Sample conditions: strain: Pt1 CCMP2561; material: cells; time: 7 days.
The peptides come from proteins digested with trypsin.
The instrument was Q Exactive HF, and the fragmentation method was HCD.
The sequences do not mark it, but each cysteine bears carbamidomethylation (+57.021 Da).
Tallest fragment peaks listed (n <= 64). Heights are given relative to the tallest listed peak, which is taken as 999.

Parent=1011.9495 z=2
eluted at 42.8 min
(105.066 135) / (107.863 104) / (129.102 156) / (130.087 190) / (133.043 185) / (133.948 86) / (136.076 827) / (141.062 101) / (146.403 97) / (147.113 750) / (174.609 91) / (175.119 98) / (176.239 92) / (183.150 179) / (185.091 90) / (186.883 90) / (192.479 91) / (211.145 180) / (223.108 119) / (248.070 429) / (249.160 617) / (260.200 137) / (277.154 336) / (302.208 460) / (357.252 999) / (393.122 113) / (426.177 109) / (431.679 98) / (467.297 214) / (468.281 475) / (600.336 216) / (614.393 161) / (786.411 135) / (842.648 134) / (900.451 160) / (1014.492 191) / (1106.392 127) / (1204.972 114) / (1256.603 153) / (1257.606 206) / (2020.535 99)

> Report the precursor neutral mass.
Result 2021.884 Da; calc: (m/z − 1.00728) × 2.

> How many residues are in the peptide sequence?
The peptide has 17 residues.

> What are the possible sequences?
IYSCNEGNANNWDQPIK
How sure: 99%

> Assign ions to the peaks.
147.113 y1; 260.200 y2; 357.252 y3; 600.336 y5; 786.411 y6; 900.451 y7; 1014.492 y8; 1256.603 y11; 277.154 b2; 129.102 y1-18; 130.087 y1-17; 467.297 y4-18; 468.281 y4-17; 249.160 a2; 183.150 PI-28 internal; 211.145 PI internal; 248.070 SC internal; 133.043 imm. C(cam); 136.076 imm. Y; 1257.606 y11 iso1